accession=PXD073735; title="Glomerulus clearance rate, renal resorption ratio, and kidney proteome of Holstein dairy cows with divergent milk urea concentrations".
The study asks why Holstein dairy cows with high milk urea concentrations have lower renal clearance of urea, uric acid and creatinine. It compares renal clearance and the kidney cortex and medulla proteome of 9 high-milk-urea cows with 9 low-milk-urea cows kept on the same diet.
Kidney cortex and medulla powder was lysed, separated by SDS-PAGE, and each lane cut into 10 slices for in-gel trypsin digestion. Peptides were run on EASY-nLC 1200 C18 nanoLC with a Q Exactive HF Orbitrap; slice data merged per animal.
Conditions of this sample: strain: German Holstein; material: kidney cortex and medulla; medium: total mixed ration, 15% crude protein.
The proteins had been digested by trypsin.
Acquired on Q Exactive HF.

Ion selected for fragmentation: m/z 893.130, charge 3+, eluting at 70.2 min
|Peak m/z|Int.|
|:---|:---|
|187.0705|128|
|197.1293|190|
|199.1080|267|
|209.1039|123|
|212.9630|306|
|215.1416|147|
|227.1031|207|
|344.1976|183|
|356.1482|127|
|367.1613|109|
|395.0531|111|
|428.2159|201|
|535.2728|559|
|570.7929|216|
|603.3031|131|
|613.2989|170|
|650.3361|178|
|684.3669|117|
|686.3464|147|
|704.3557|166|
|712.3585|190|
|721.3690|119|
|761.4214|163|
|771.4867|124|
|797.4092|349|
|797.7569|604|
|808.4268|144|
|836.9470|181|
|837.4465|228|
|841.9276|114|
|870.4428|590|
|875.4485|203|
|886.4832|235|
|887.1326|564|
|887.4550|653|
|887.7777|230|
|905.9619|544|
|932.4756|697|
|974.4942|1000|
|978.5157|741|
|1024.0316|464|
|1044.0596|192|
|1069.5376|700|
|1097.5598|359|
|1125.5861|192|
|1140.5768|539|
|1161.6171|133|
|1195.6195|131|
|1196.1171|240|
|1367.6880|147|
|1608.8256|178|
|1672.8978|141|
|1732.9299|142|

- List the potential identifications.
  EGTPVFVHAGPFANIAHGNSSIIADR (0.90)

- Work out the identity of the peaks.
  974.4942 y(19)(2+); 1069.5376 y(10); 932.4756 y(9); 887.4550 p-17(3+); 870.4428 y(17)(2+); 887.1326 p-18(3+); 535.2728 y(10)(2+); 905.9619 y(18)(2+); 1140.5768 y(11); 1024.0316 y(20)(2+); 1097.5598 y(21)(2+); 199.1080 internal TP; 1196.1171 y(23)(2+) isotope; 570.7929 y(11)(2+); 875.4485 y(8); 712.3585 b(7)-18; 197.1293 internal PV; 344.1976 internal PVF; 1608.8256 b(16); 613.2989 b(6)-18; 761.4214 y(7); 1367.6880 y(13); 1195.6195 y(23)(2+); 187.0705 b(2); 209.1039 internal HA; 684.3669 y(13)(2+); 841.9276 y(16)(2+); 367.1613 b(4)-18

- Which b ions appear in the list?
  b2 and b16.